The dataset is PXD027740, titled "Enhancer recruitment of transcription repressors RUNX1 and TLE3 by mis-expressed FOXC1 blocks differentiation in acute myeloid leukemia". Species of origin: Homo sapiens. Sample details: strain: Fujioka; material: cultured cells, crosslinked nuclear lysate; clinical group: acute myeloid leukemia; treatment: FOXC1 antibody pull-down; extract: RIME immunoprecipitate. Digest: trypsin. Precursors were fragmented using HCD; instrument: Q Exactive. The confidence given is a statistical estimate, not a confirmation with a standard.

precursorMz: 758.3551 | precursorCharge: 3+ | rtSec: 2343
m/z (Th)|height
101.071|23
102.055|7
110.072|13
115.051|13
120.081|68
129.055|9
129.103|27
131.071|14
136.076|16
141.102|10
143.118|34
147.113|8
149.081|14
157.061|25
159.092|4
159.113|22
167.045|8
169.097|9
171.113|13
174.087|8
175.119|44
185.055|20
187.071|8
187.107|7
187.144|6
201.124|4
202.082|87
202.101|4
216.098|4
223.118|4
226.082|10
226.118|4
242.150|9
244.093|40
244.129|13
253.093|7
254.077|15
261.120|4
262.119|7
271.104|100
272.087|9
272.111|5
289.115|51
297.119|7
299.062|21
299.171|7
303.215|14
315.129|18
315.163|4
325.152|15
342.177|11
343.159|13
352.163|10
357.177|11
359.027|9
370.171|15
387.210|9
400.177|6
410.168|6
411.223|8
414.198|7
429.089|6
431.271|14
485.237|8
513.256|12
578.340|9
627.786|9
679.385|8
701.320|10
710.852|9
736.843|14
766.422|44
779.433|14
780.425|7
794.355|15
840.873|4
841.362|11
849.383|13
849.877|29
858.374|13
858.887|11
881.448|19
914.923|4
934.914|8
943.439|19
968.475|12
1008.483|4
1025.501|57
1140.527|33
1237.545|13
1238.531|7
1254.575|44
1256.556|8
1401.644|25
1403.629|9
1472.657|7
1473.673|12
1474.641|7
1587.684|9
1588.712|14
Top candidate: SNSVGIQDAFNDGSDSTFQKR (0.99)
Calculated monoisotopic mass: 2272.0356 Da | Intensity explained: 71% | Bonds covered: 19 of 20 | Taxon: Homo sapiens | Measured neutral mass: 2272.043 Da
Explained peaks:
175.119 y1
303.215 y2
431.271 y3
578.340 y4
679.385 y5
766.422 y6
881.448 y7
968.475 y8
1025.501 y9
513.256 y9++
1140.527 y10
1254.575 y11
627.786 y11++
1401.644 y12
701.320 y12++
1472.657 y13
736.843 y13++
1587.684 y14
794.355 y14++
858.374 y15++
914.923 y16++
943.439 y17++
202.082 b2
289.115 b3
1008.483 y9-NH3
1237.545 y11-NH3
849.383 y15-H2O++
849.877 y15-NH3++
934.914 y17-NH3++
185.055 b2-NH3
271.104 b3-H2O
272.087 b3-NH3
370.171 b4-H2O
174.087 a2
261.120 a3
143.118 internal-GI-CO
159.113 internal-SV-CO
169.097 internal-SV-H2O
171.113 internal-GI
187.071 internal-DA
187.107 internal-SV
216.098 internal-QD-CO
226.118 internal-SVG-H2O
242.150 internal-IQ
244.093 internal-QD
244.129 internal-SVG
262.119 internal-FN
299.171 internal-GIQ
315.129 internal-QDA
357.177 internal-IQD
414.198 internal-GIQD
101.071 imm Q
120.081 imm F
1473.673 y13 13C